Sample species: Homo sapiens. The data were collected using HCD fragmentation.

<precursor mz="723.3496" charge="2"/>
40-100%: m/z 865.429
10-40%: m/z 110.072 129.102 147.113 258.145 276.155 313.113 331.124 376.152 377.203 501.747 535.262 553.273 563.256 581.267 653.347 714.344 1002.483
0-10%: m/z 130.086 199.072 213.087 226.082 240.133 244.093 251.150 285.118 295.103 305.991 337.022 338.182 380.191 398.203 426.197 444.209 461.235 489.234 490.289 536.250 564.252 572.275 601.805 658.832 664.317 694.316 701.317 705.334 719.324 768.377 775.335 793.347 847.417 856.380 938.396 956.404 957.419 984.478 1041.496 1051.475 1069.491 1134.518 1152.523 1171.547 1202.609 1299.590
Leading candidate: ENSLHPDYITEK, probability 99%
Theoretical neutral mass: 1444.6834 Da; Error: +0.8 ppm; Share of listed intensity explained: 86%; Neutral mass: 1444.685 Da; Order not fixed by the main ion series: none
Peak assignments:
110.072,Imm-H
129.102,y1-H2O
130.086,y1-NH3
147.113,y1
213.087,internal-PD
226.082,b2-H2O
244.093,b2
251.150,internal-LH
258.145,y2-H2O
276.155,y2
313.113,b3-H2O
331.124,b3
338.182,internal-SLH
376.152,internal-PDY
377.203,y3
426.197,b4-H2O
444.209,b4
489.234,internal-PDYI
490.289,y4
501.747,y8++
553.273,a5
563.256,b5-H2O
581.267,b5
601.805,y10++
653.347,y5
658.832,y11++
714.344,parent-H2O++
719.324,internal-PDYITE
768.377,y6
775.335,b7-H2O
793.347,b7
847.417,y7-H2O
865.429,y7
938.396,b8-H2O
956.404,b8
984.478,y8-H2O
1002.483,y8
1041.496,a9
1051.475,b9-H2O
1069.491,b9
1152.523,b10-H2O
1202.609,y10
1299.590,b11